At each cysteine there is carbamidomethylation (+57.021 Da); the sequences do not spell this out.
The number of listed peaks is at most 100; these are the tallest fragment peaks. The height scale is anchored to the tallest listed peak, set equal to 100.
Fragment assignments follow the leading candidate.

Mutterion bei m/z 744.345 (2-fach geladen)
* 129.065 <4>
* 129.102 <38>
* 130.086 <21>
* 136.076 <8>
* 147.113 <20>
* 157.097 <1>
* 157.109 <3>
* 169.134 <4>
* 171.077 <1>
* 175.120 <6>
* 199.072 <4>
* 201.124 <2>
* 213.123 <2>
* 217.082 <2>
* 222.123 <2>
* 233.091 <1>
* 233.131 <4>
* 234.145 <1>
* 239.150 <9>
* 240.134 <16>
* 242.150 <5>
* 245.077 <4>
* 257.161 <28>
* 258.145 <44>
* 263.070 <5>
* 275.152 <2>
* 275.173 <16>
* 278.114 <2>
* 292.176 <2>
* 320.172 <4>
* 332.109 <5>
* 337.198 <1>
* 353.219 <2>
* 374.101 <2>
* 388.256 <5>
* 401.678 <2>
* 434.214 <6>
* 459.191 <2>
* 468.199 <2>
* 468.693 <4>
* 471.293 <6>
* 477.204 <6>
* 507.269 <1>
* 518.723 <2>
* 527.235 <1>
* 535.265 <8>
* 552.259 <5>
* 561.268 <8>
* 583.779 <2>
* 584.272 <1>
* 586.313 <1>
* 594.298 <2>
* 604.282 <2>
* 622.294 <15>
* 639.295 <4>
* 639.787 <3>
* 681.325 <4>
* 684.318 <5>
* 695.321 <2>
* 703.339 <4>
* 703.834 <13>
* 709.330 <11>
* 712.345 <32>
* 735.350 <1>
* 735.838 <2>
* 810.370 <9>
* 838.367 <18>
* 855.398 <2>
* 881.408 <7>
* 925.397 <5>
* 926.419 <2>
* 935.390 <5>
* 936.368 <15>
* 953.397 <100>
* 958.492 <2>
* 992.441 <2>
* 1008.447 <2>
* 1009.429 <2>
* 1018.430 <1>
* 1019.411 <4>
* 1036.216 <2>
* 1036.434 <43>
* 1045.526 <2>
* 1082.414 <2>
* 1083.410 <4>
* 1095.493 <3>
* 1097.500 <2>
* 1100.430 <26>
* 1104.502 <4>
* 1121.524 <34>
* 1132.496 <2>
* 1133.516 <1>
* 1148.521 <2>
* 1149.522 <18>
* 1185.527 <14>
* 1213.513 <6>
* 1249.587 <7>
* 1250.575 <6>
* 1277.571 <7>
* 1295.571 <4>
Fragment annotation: 129.102 y1-H2O; 130.086 y1-NH3; 136.076 imm. Y; 147.113 y1; 199.072 SE-H2O internal; 217.082 SE internal; 242.150 IQ internal; 245.077 ED internal; 257.161 y2-H2O; 258.145 y2-NH3; 263.070 DM[+15.9949] internal; 275.173 y2; 278.114 YN internal; 292.176 a2; 320.172 b2; 332.109 SED internal; 388.256 y3; 434.214 b3; 468.199 b8-H2O 2+; 468.693 b8-NH3 2+; 471.293 y4-CH4SO; 477.204 b8 2+; 507.269 a4; 535.265 b4; 594.298 a5; 604.282 b5-H2O; 622.294 b5; 709.330 b6; 712.345 p-CH4SO 2+; 735.838 p-NH3 2+; 810.370 a7; 838.367 b7; 925.397 a8; 935.390 b8-H2O; 936.368 b8-NH3; 953.397 b8; 1036.434 b9-CH4SO; 1082.414 b9-H2O; 1083.410 b9-NH3; 1100.430 b9; 1149.522 b10-CH4SO; 1185.527 a10; 1213.513 b10; 1277.571 b11-CH4SO
Ranking:
  RYNTSSEDM[+15.9949]IQK	0.99
Mods: oxidation on M9 | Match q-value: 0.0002 | Protein: ribose-phosphate diphosphokinase (prs, Q73J53) | Residues: 46-57

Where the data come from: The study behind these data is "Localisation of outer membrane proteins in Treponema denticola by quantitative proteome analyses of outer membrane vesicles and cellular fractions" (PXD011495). Species of origin: Treponema denticola ATCC 35405. Conditions of this sample: strain: ATCC 35405. Digestion enzyme: trypsin. The spectra were recorded on Q Exactive.